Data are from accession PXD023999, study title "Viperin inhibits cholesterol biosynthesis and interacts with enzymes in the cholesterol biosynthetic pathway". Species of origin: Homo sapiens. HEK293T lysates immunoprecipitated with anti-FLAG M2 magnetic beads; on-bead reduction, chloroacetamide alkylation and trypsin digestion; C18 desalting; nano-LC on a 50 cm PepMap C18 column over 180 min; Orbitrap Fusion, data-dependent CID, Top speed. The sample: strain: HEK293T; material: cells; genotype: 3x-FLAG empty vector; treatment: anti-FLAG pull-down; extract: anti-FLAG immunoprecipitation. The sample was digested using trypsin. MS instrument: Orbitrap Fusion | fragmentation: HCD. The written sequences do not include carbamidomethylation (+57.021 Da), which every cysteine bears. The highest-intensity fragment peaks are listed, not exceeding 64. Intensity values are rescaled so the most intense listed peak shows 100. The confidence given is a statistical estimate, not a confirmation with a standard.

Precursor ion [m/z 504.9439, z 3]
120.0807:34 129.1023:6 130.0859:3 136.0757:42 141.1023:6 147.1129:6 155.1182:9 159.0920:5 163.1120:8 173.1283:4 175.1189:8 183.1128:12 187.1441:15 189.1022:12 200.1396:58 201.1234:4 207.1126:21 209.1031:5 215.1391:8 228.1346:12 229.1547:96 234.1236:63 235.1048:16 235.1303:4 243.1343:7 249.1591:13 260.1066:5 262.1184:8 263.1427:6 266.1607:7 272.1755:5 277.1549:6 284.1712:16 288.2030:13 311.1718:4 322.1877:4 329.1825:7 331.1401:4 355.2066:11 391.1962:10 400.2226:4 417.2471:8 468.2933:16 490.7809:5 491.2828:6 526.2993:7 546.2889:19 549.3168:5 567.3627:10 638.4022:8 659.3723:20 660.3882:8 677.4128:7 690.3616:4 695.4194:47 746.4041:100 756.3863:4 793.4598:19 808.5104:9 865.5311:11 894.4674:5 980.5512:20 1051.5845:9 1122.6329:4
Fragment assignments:
147.1129 → y1
284.1712 → y2
355.2066 → y3
468.2933 → y4
567.3627 → y5
638.4022 → y6
695.4194 → y7
808.5104 → y8
865.5311 → y9
980.5512 → y10
490.7809 → y10^2+
1051.5845 → y11
526.2993 → y11^2+
1122.6329 → y12
228.1346 → b2
391.1962 → b3
129.1023 → y1-H2O
130.0859 → y1-NH3
266.1607 → y2-H2O
200.1396 → a2
322.1877 → internal-LAH
136.0757 → immonium Y
491.2828 → y10^2+ isotope
Proposed peptide: NLYAAN[+0.9840]GIGAVLAHK - 0.99
Modified residues: deamidation on N6 | Chemical formula: C68H109N19O20 | Precursor mass error: +0.2 ppm | Explained intensity: 35% | Observed mass: 1511.810 Da | Residues the ladder does not order: N1-L2